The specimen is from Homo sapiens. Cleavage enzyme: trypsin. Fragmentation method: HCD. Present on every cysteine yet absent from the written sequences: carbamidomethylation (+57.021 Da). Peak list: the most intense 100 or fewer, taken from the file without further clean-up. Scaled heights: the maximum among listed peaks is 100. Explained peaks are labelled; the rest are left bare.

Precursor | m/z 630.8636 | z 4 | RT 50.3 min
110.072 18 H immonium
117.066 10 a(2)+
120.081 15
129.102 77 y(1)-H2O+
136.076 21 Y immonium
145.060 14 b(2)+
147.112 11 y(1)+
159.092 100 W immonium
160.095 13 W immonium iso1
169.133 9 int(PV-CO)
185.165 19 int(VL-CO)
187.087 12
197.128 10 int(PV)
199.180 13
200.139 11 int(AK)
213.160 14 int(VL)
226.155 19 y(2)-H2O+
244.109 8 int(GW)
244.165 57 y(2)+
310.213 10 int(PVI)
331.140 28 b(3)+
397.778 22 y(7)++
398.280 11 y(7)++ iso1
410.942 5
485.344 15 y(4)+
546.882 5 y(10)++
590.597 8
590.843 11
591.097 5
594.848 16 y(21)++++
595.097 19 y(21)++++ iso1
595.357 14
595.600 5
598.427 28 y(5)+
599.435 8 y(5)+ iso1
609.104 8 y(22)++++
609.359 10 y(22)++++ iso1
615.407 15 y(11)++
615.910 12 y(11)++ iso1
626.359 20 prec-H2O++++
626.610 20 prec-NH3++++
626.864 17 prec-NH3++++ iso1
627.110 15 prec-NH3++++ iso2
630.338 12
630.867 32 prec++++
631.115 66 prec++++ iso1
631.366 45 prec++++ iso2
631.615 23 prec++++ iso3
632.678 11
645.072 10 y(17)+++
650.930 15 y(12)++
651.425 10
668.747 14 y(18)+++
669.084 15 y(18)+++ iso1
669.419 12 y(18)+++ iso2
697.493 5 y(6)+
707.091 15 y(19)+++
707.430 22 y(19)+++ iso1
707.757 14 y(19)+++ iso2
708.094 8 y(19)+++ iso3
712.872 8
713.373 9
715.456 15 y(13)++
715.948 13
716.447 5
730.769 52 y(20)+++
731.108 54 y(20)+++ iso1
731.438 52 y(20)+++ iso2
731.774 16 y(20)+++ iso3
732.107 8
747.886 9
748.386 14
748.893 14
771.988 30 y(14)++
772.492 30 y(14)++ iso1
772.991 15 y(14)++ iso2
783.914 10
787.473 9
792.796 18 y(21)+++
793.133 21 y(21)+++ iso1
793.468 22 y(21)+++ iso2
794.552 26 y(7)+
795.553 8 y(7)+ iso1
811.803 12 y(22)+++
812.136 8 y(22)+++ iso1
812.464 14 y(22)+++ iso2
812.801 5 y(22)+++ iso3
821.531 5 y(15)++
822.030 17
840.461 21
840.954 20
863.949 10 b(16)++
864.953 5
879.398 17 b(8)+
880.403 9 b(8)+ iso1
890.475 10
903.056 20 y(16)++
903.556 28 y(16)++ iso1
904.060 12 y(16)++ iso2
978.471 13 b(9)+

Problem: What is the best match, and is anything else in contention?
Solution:
- SGWADAKYVLEAHGLKPVILKPK - 99%